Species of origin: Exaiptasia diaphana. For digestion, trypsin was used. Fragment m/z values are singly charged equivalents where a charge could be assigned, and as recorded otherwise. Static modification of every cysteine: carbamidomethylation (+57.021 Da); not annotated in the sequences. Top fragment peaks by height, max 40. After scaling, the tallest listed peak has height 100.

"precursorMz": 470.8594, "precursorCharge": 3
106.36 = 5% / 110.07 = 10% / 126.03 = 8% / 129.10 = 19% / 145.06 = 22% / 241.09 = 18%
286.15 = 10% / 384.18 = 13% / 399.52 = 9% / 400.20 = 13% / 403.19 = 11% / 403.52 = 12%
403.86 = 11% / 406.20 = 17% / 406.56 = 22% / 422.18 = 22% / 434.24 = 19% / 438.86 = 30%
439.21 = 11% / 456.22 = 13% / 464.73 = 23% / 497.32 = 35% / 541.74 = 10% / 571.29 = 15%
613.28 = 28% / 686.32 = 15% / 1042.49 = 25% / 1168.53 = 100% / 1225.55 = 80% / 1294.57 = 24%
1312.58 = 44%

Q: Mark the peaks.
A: 434.24: y4 | 571.29: y5 +H | 286.15: y5(2+) | 686.32: y6 +D | 400.20: y7(2+) +L | 464.73: y8(2+) +E | 1042.49: y9 +N | 145.06: b2 +SG | 456.22: y8-NH3(2+) | 541.74: y10-NH3(2+) | 1168.53: y11-H3PO4 | 1225.55: y12-H3PO4 | 613.28: y12-H3PO4(2+) | 110.07: immonium H

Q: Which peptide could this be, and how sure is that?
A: SGS(ph)GNELDHTGTR
Est. probability: 95%

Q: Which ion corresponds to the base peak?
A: m/z 1168.53 is identified as y11-H3PO4, representing the last 11 residues (SGNELDHTGTR), charge 1+ after loss of phosphoric acid.

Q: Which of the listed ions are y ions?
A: y4, y5, y6, y7, y8 and y9.

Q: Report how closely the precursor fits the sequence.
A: Calculated m/z 470.8597 implies an error of -0.6 ppm.

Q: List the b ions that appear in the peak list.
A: b2.